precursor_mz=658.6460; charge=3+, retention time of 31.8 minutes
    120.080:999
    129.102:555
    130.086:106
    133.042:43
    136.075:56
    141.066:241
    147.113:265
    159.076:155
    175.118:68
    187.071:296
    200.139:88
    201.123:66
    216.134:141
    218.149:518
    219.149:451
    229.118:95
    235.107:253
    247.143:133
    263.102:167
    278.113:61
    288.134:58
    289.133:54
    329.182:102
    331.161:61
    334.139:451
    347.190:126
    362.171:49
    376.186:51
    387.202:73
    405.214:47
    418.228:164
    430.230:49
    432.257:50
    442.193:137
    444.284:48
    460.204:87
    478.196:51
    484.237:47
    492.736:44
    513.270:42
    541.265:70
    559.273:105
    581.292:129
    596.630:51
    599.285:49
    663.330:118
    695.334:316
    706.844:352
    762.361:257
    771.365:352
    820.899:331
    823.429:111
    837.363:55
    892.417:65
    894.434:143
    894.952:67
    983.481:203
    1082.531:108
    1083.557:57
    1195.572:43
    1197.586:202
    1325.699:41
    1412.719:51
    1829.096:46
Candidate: ADFVESKDVC[+57.0215]KNYAEAK - 0.99
Protein match: Albumin (ALB, P02768) | Location: 331-347 | Observed mass: 1972.916 Da
Marked peaks: y1 (147.113), y2 (218.149), y3 (347.190), y4 (418.228), y5 (581.292), y6 (695.334), y7 (823.429), y9 (1082.531), y10^2 (599.285), y11^2 (663.330), y12^2 (706.844), y13^2 (771.365), y14^2 (820.899), y15^2 (894.434), b2 (187.071), b3 (334.139), y1-H2O (129.102), y1-NH3 (130.086), y2-H2O (200.139), y2-NH3 (201.123), y3-H2O (329.182), y13-H2O^2 (762.361), a2 (159.076), internal-SK (216.134), internal-FV-CO (219.149), internal-VE (229.118), internal-YA (235.107), internal-FV (247.143), internal-DF (263.102), internal-NY (278.113), internal-C[+57.0215]K (289.133), internal-SKD (331.161), internal-DFV (362.171), internal-FVE (376.186), internal-SKDV (430.230), internal-ESKD (460.204), imm(F) (120.080), imm(C(cam)) (133.042), imm(Y) (136.075)

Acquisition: In terms of species, the sample is from Homo sapiens. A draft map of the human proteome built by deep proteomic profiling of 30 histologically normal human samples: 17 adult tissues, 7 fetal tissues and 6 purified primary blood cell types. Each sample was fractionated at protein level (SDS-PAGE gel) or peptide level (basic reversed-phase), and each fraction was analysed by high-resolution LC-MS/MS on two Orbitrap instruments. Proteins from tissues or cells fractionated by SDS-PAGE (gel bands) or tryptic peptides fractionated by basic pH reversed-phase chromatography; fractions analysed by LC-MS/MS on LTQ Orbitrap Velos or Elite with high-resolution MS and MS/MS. MS/MS fragmentation: HCD.